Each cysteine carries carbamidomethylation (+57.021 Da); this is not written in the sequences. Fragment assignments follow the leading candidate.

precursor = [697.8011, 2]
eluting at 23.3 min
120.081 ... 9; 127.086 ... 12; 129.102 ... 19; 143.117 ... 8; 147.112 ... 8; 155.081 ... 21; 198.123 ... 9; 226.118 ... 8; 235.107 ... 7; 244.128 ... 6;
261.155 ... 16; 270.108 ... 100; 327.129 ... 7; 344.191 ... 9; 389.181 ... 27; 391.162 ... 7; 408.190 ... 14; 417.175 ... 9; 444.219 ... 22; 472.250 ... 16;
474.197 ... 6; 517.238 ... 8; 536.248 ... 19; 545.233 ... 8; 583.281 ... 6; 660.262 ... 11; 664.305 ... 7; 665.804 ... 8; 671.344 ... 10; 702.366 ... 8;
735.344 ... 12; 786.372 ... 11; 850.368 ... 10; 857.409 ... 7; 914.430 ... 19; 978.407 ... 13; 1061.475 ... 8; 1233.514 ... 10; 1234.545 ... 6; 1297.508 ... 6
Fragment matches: F immonium = 120.081, a2 = 127.086, y1-H2O = 129.102, y1 = 147.112, b2 = 155.081, y2-NH3 = 244.128, y2 = 261.155, b3 = 270.108, y3-CH4SO = 344.191, a4 = 389.181, y3-NH3 = 391.162, y3 = 408.190, b4 = 417.175, y5-CH4SO = 472.250, b5 = 474.197, a6 = 517.238, y5 = 536.248, b6 = 545.233, b7 = 660.262, y6 = 664.305, precursor-CH4SO^2+ = 665.804, y7-CH4SO = 671.344, y7 = 735.344, y8-CH4SO = 786.372, y8 = 850.368, y9-CH4SO = 857.409, y10-CH4SO = 914.430
Best hit: PGDFGADAQGAM(ox)NK
How sure: 99%
Modifications: oxidation on M12 | Elemental formula: C57H87N17O22S | Theoretical neutral mass: 1393.5932 Da | Precursor mass error: -4.0 ppm | Matched intensity: 78% | Backbone bonds with an ion: 11 of 13 | Protein match: Myoglobin (MB, P02144) | Residues: 121-134 | Species: Homo sapiens

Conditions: This one is from Homo sapiens. The sample: clinical group: histologically normal; time: adult; material: heart; extract: basic reversed-phase peptide fractionation; method: basic reversed-phase fractionation, LTQ Orbitrap Elite; fraction: 12. Fragmentation was done with HCD.